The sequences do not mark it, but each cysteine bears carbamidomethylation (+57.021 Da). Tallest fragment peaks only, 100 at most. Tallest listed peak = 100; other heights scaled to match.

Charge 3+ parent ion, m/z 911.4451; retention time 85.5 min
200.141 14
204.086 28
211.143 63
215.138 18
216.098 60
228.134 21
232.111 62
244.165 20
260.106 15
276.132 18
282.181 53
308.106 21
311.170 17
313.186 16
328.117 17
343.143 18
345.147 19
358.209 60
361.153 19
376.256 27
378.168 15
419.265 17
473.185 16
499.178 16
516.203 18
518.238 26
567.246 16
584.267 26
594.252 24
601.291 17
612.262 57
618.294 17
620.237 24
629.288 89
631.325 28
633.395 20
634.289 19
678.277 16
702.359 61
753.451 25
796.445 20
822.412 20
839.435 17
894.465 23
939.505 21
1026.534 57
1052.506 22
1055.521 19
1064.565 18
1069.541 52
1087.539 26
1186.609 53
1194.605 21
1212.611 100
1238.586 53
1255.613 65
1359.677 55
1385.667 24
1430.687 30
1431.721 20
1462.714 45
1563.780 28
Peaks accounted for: no assignments
Leading candidate: no confident match
Measured neutral mass: 2731.313 Da

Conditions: The sample analysed here came from Dreissena polymorpha. The sample was digested using trypsin. MS/MS acquired on Q Exactive HF.